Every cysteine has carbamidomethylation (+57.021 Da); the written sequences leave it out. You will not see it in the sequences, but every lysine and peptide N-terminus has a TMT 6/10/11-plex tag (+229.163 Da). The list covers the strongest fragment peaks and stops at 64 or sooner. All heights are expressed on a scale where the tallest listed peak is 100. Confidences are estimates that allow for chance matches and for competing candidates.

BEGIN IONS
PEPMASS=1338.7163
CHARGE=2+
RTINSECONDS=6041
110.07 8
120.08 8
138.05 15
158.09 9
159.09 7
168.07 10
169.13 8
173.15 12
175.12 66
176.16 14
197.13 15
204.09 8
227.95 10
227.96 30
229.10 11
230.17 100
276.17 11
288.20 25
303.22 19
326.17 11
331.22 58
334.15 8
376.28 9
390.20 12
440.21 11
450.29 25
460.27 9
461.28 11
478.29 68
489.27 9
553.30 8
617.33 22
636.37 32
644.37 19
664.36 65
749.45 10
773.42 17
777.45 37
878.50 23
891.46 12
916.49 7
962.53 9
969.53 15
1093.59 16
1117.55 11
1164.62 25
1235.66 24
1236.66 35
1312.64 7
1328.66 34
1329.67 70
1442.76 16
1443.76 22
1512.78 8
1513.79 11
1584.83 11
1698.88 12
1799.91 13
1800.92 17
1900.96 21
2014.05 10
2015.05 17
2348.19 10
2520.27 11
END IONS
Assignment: TFWLTTNAAIPMMPVENIEIR (high)
Error: +6.1 ppm | Explained intensity: 66% | Bond coverage: 14 of 20 | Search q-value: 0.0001 | Order not shown by the fragments: T6-N7, P11-M13, P14-V15, N17-E19
Interpreted peaks:
- 230.17: whole tag
- 478.29: b2
- 175.12: y1
- 664.36: b3
- 331.22: b1
- 777.45: b4
- 1236.66: b9 isotope
- 1328.66: y11
- 636.37: a3
- 450.29: a2
- 288.20: y2
- 1164.62: b8
- 1235.66: b9
- 878.50: b5
- 644.37: y5
- 303.22: a1
- 773.42: y6
- 1093.59: b7
- 969.53: y8
- 197.13: int. PV
- 891.46: y16-NH3²⁺
- 326.17: int. PVE
- 440.21: int. PVEN
- 1513.79: y13 isotope
- 229.10: int. PM
- 749.45: a4
- 158.09: y1-NH3
- 460.27: b2-H2O
- 169.13: int. PV-CO
- 1512.78: y13
- 120.08: imm(F)
- 553.30: int. PVENI
- 334.15: int. FW
- 159.09: imm(W)

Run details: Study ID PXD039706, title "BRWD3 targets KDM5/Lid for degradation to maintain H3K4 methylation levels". In terms of species, the sample is from Drosophila melanogaster. The sample: material: embryos; time: 18-24 h after egg laying; extract: anti-HA immunoprecipitation; mixed conditions: BRWD3-HA IP and Oregon-R control IP, 3 replicates each. The proteins were cleaved with trypsin. Data were collected with HCD fragmentation on Orbitrap Fusion.